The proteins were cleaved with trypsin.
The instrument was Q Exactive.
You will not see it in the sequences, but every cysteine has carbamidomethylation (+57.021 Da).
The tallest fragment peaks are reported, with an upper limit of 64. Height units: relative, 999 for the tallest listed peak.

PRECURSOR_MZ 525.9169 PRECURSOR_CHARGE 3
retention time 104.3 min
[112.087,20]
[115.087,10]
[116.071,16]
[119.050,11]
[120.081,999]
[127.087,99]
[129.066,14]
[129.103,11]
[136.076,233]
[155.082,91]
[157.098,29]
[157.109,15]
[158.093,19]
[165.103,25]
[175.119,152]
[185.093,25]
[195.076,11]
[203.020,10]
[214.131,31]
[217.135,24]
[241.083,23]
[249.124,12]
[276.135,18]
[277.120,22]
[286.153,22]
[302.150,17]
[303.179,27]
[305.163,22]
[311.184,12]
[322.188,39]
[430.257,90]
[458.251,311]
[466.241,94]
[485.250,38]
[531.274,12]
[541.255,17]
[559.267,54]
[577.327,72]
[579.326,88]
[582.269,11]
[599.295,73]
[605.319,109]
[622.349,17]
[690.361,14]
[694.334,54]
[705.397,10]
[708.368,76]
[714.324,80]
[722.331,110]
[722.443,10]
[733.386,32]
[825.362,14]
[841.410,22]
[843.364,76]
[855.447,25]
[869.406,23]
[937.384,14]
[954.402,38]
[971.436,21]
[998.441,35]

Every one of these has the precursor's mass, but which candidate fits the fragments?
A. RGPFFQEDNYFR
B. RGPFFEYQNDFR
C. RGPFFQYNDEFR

Answer: A, RGPFFQEDNYFR. Matched b and y fragment ions: 11 for A, 8 for B and 9 for C.

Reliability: 0.99
Interpreted peaks:
112.087 → imm(R-NH3)
120.081 → imm(F)
127.087 → int(GP-CO)
136.076 → imm(Y)
155.082 → int(GP)
157.109 → y_1-H2O
158.093 → y_1-NH3
175.119 → y_1
214.131 → b_2
276.135 → int(FQ)
302.150 → int(GPF)
305.163 → y_2-NH3
311.184 → b_3
322.188 → y_2
430.257 → a_4
458.251 → b_4
485.250 → y_3
577.327 → a_5
582.269 → y_4-NH3
599.295 → y_4
605.319 → b_5
714.324 → y_5
733.386 → b_6
825.362 → y_6-H2O
843.364 → y_6
954.402 → y_7-NH3